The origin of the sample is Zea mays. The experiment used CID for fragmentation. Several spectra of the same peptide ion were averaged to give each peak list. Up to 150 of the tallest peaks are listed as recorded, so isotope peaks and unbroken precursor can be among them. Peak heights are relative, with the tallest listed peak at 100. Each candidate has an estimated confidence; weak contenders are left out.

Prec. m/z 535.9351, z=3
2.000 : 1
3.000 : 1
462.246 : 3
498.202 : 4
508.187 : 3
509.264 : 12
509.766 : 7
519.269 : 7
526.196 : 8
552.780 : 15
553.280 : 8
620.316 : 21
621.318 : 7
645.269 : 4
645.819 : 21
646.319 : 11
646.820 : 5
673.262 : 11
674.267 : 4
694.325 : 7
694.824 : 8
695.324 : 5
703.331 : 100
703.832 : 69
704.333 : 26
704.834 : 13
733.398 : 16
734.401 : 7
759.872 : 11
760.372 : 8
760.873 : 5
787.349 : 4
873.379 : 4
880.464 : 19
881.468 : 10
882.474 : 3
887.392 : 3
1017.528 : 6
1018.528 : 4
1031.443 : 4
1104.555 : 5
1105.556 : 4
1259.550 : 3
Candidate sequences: {"SLDWSHFITGSLDK": 0.99}
Modified residues: none; Molecular formula: C73H108N18O23; Explained intensity: 92%; Backbone bonds with an ion: 10 of 13
Assignments:
y4 462.25
y5 519.27
y6 620.32
y7 733.40
y8 880.46
y9 1017.53
y9++ 509.26
y10 1104.56
y10++ 552.78
y11++ 645.82
y12++ 703.33
y13++ 759.87
b7 873.38
y12-H2O++ 694.33
y12-NH3++ 694.82
internal DWSH 526.20
y9++ M+1 509.77
y10++ M+1 553.28
y6 M+1 621.32
y11++ M+1 646.32
y11++ M+2 646.82
y12-NH3++ M+1 695.32
y12++ M+1 703.83
y12++ M+2 704.33
y12++ M+3 704.83
y7 M+1 734.40
y13++ M+1 760.37
y13++ M+2 760.87
y8 M+1 881.47
y8 M+2 882.47
y9 M+1 1018.53
y10 M+1 1105.56